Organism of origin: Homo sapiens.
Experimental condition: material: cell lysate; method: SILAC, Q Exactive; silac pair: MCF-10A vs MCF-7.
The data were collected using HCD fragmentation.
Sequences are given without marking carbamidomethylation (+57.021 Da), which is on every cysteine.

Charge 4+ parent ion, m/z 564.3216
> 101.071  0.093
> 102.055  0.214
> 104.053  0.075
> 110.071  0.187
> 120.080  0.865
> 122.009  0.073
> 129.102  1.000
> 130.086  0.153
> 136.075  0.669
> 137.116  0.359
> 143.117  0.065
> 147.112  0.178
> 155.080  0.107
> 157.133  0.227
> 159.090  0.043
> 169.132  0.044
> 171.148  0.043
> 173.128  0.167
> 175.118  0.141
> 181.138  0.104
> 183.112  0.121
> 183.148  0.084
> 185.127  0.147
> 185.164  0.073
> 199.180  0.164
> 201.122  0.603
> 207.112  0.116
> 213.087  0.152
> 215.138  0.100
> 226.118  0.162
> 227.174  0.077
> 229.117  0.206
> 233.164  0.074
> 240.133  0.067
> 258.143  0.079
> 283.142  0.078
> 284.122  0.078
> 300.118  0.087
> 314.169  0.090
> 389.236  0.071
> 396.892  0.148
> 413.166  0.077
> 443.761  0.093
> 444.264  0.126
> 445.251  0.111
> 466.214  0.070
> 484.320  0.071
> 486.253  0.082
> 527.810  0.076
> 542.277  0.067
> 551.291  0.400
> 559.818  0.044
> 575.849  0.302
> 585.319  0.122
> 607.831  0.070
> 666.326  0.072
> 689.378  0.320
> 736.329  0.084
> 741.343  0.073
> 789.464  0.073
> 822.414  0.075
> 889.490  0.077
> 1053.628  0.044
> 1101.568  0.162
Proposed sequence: DLKEVVNKLIPDSIGKDIEK isolated at M+1
Match confidence: 0.90
Monoisotopic mass: 2252.2628 Da; Bonds covered: 9 of 19; Source protein: Small ribosomal subunit protein eS1 (RPS3A, P61247); Species: Homo sapiens
Peak annotations:
> 101.071  0.093 none
> 102.055  0.214 imm(E)
> 104.053  0.075 none
> 110.071  0.187 none
> 120.080  0.865 none
> 122.009  0.073 none
> 129.102  1.000 y1-H2O
> 130.086  0.153 y1-NH3
> 136.075  0.669 none
> 137.116  0.359 none
> 143.117  0.065 none
> 147.112  0.178 y1
> 155.080  0.107 none
> 157.133  0.227 none
> 159.090  0.043 none
> 169.132  0.044 none
> 171.148  0.043 none
> 173.128  0.167 none
> 175.118  0.141 none
> 181.138  0.104 none
> 183.112  0.121 none
> 183.148  0.084 none
> 185.127  0.147 none
> 185.164  0.073 none
> 199.180  0.164 none
> 201.122  0.603 a2
> 207.112  0.116 none
> 213.087  0.152 none
> 215.138  0.100 none
> 226.118  0.162 none
> 227.174  0.077 none
> 229.117  0.206 b2
> 233.164  0.074 none
> 240.133  0.067 none
> 258.143  0.079 y2-H2O
> 283.142  0.078 none
> 284.122  0.078 none
> 300.118  0.087 internal PDS
> 314.169  0.090 none
> 389.236  0.071 y3
> 396.892  0.148 none
> 413.166  0.077 none
> 443.761  0.093 none
> 444.264  0.126 none
> 445.251  0.111 y8^2
> 466.214  0.070 none
> 484.320  0.071 none
> 486.253  0.082 b4
> 527.810  0.076 none
> 542.277  0.067 none
> 551.291  0.400 y10^2
> 559.818  0.044 precursor-NH3^4
> 575.849  0.302 none
> 585.319  0.122 b5
> 607.831  0.070 y11^2
> 666.326  0.072 none
> 689.378  0.320 y6
> 736.329  0.084 none
> 741.343  0.073 none
> 789.464  0.073 none
> 822.414  0.075 none
> 889.490  0.077 y8
> 1053.628  0.044 none
> 1101.568  0.162 y10